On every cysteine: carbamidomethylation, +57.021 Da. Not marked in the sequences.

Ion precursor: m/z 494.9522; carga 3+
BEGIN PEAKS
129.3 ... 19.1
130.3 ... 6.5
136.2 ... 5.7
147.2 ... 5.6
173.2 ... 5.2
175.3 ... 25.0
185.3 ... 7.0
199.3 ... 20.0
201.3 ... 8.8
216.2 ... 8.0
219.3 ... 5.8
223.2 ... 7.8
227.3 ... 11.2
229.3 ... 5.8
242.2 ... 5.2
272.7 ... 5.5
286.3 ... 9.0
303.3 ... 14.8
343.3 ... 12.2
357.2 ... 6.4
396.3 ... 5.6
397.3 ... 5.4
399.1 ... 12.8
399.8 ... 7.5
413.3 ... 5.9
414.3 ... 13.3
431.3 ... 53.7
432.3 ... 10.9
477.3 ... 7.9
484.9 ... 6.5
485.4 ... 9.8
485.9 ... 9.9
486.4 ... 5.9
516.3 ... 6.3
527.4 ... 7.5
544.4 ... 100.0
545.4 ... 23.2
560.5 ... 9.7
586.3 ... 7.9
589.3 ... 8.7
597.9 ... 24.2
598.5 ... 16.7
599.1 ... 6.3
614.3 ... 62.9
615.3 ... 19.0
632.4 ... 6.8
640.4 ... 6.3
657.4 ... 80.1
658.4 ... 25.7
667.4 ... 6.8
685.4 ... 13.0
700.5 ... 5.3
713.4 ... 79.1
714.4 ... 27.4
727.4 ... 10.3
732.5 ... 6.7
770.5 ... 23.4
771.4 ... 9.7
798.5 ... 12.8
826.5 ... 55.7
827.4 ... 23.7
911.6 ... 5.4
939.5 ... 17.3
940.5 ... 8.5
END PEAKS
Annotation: 175.3 [y_1] | 303.3 [y_2] | 431.3 [y_3] | 216.2 [y_3 2+] | 544.4 [y_4] | 272.7 [y_4 2+] | 657.4 [y_5] | 770.5 [y_6] | 485.4 [b_5] | 614.3 [b_6] | 357.2 [b_7 2+] | 826.5 [b_8] | 939.5 [b_9] | 286.3 [y_2-NH3] | 413.3 [y_3-H2O] | 640.4 [y_5-NH3] | 396.3 [b_4-H2O] | 713.4 [b_7 or y_12 2+] | 432.3 [y_3 iso1] | 545.4 [y_4 iso1] | 615.3 [b_6 iso1] | 658.4 [y_5 iso1] | 771.4 [y_6 iso1] | 827.4 [b_8 iso1] | 940.5 [b_9 iso1]
First choice: GAREAEVLLLQQR, probability 0.99
PTMs: none
Backbone bonds with an ion: 8 of 12
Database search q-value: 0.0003
Protein: Periplakin (PPL, O60437)
Location: 1025-1037
Taxon: Homo sapiens

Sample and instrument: Species sampled: Homo sapiens. Sample details: material: cervical cytology cells (ThinPrep liquid-based sample); method: Orbitrap Fusion Lumos, DDA. Digestion: trypsin. The fragment scans are low resolution (about ±0.5 m/z).